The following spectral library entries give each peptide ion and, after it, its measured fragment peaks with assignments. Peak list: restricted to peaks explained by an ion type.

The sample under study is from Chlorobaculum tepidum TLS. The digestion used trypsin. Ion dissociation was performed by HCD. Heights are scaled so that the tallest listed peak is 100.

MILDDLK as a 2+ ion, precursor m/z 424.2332
199.180 <6> internal IL-CO
201.123 <6> internal LD-CO
217.137 <100> a2
227.175 <5> internal IL
229.118 <8> internal LD
242.186 <4> y2-H2O
245.132 <9> b2
260.197 <40> y2
342.201 <2> internal ILD
344.146 <44> internal LDD
375.225 <13> y3
457.230 <7> internal ILDD
472.243 <3> y4-H2O
490.252 <10> y4
585.324 <2> y5-H2O
603.337 <44> y5
716.421 <15> y6
Assignment confidence: 99%

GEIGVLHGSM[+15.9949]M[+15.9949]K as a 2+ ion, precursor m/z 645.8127
187.071 <62> b2
294.149 <27> y2
300.156 <26> b3
329.654 <26> y6-CH4SO^2
357.178 <61> b4
361.654 <23> y6^2
428.253 <21> a5
456.248 <32> b5
464.243 <23> y9-CH4SO^2
496.240 <22> y9^2
520.783 <74> y10-CH4SO^2
521.241 <75> y5-CH4SO
552.780 <22> y10^2
585.240 <37> y5
613.816 <100> prec-CH4SO^2
658.301 <95> y6-CH4SO
678.393 <19> a7
706.389 <24> b7
722.300 <64> y6
771.384 <82> y7-CH4SO
835.385 <52> y7
870.451 <16> y8-CH4SO
927.475 <64> y9-CH4SO
991.474 <35> y9
Assignment confidence: 99%